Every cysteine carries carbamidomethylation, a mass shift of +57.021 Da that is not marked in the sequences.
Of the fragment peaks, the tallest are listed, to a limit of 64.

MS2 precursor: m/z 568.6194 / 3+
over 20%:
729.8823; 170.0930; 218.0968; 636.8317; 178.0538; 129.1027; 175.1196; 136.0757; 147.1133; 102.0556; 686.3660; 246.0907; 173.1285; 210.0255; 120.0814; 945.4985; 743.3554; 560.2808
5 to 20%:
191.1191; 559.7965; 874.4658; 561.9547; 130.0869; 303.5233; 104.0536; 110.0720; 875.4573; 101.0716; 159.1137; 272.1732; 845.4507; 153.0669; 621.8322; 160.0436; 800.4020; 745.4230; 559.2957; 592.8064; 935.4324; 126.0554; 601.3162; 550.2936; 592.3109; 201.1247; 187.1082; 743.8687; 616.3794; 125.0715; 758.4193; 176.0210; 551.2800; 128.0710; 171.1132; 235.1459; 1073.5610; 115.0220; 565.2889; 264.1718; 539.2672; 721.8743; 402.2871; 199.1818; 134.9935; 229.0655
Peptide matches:
#1 NMSVAQQAEEVDRVK (very strong, 99%)
Precursor mass error: +3.2 ppm
Share of listed intensity explained: 42%
Bond coverage: 11 of 14
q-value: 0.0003
Protein match: Inosine-5'-monophosphate dehydrogenase (guaB, A0ABT6TR57)
Precursor neutral mass: 1702.836 Da
Stretches of unproven order: N1-M2, V11-D12, R13-V14
Explained peaks: 147.11 [y1], 402.29 [y3], 616.38 [y5], 745.42 [y6], 874.47 [y7], 945.50 [y8], 1073.56 [y9], 601.32 [y10^2], 636.83 [y11^2], 686.37 [y12^2], 729.88 [y13^2], 246.09 [b2], 129.10 [y1-H2O], 130.09 [y1-NH3], 592.31 [y10-H2O^2], 592.81 [y10-NH3^2], 229.07 [b2-NH3], 218.10 [a2], 101.07 [imm. Q], 102.06 [imm. E], 104.05 [imm. M]

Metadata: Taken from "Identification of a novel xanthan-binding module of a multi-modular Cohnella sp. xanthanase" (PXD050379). Organism: Cohnella sp. Culture supernatants in LDS buffer, short NuPAGE run, in-gel trypsin digestion; nanoLC C18 110 min gradient on Q Exactive HF-X, positive DDA HCD; MaxQuant LFQ. Conditions of this sample: strain: 56 VKM B-36720; genome: JAZDQE000000000; material: culture supernatant (secretome); extract: in-gel tryptic digest. Digestion enzyme: trypsin. Fragmentation was done with HCD.